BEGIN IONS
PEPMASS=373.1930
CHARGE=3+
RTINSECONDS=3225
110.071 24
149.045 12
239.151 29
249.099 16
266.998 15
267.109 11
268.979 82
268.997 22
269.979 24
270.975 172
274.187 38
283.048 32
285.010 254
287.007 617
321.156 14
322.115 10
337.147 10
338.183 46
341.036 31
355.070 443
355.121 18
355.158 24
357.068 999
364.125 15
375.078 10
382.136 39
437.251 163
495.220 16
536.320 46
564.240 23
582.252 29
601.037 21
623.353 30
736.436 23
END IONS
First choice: DEHLSVVRY
Estimated probability: 0.90
Other candidates: none found
Modifications: none | Chemical formula: C49H76N14O16 | Error: +0.7 ppm | Bonds covered: 5 of 8 | From protein: Cytosolic Fe-S cluster assembly factor NUBP1 (NUBP1, P53384) | Measured neutral mass: 1116.557 Da | Stretches of unproven order: D1-H3, R8-Y9
Fragment ions:
- y3, 437.25
- y2, 338.18
- y4, 536.32
- b3, 382.14
- y5, 623.35
- b5, 582.25
- H immonium, 110.07
- y6, 736.44
- b5-H2O, 564.24
- b4, 495.22
- b3-H2O, 364.13
- y2-NH3, 321.16

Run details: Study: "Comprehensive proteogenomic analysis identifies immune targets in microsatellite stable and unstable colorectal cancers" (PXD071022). The analysed material came from Homo sapiens. Sample details: material: primary tumor tissue (rectum); clinical group: rectum adenocarcinoma; extract: HLA class I peptides (W6/32 immunoprecipitation). The samples were not digested with a protease. Instrument used: Orbitrap Ascend.